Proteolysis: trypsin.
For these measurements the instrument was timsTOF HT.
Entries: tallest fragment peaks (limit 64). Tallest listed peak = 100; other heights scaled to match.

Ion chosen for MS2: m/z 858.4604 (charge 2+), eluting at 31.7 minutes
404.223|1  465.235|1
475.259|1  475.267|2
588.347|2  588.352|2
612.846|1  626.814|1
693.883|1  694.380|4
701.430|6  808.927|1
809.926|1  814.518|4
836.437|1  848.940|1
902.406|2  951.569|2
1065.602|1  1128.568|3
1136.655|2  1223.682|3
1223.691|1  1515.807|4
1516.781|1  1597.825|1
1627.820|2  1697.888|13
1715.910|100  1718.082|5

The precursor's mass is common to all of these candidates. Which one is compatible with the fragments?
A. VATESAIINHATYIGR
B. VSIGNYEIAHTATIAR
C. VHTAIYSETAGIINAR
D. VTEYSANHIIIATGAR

Chosen: D (VTEYSANHIIIATGAR).

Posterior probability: 99%
Ion assignments: 404.223 y4; 475.259 y5; 588.347 y6; 693.883 y13++; 701.430 y7; 808.927 y15++; 814.518 y8; 902.406 b8; 951.569 y9; 1065.602 y10; 1128.568 b10; 1136.655 y11; 1223.682 y12; 1515.807 y14; 1715.910 parent